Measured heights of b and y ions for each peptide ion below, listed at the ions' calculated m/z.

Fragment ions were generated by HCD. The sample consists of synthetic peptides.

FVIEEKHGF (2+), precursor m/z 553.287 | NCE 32
(166.086,6) y1
(223.108,7) y2
(247.144,77) b2
(309.156,1) y5²⁺
(360.167,74) y3
(360.228,4) b3
(373.677,3) y6²⁺
(430.219,41) y7²⁺
(442.237,1) b7²⁺
(470.748,2) b8²⁺
(479.753,18) y8²⁺
(488.262,16) y4
(489.271,5) b4
(617.304,29) y5
(618.313,7) b5
(746.347,58) y6
(859.431,100) y7
(940.489,1) b8
(958.499,9) y8

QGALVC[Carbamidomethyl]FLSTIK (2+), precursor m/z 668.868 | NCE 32
(147.113,19) y1
(186.087,21) b2
(257.124,46) b3
(260.197,10) y2
(361.245,12) y3
(370.208,10) b4
(434.733,4) y7²⁺
(448.277,30) y4
(469.277,3) b5
(484.268,3) y8²⁺
(561.361,17) y5
(629.308,1) b6
(708.429,27) y6
(776.376,1) b7
(868.460,100) y7
(889.460,1) b8
(967.528,49) y8
(976.492,1) b9
(1080.612,19) y9
(1151.649,10) y10
(1190.624,1) b11
(1208.671,8) y11

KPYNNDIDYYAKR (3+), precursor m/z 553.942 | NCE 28
(175.119,18) y1
(187.629,2) y3²⁺
(226.155,14) b2
(269.161,21) y4²⁺
(303.214,12) y2
(309.156,4) b5²⁺
(350.692,95) y5²⁺
(366.669,39) b6²⁺
(374.251,59) y3
(389.218,7) b3
(408.206,29) y6²⁺
(423.211,3) b7²⁺
(464.748,33) y7²⁺
(480.725,13) b8²⁺
(503.261,5) b4
(522.261,4) y8²⁺
(537.314,85) y4
(562.256,3) b9²⁺
(579.283,4) y9²⁺
(617.304,12) b5
(636.304,15) y10²⁺
(643.788,1) b10²⁺
(700.378,54) y5
(717.836,28) y11²⁺
(732.331,99) b6
(766.362,98) y12²⁺
(815.405,100) y6
(845.415,13) b7
(928.489,9) y7
(960.442,50) b8
(1043.516,3) y8
(1123.505,13) b9
(1157.559,3) y9
(1271.601,4) y10
(1286.569,1) b10
(1357.606,1) b11
(1434.665,1) y11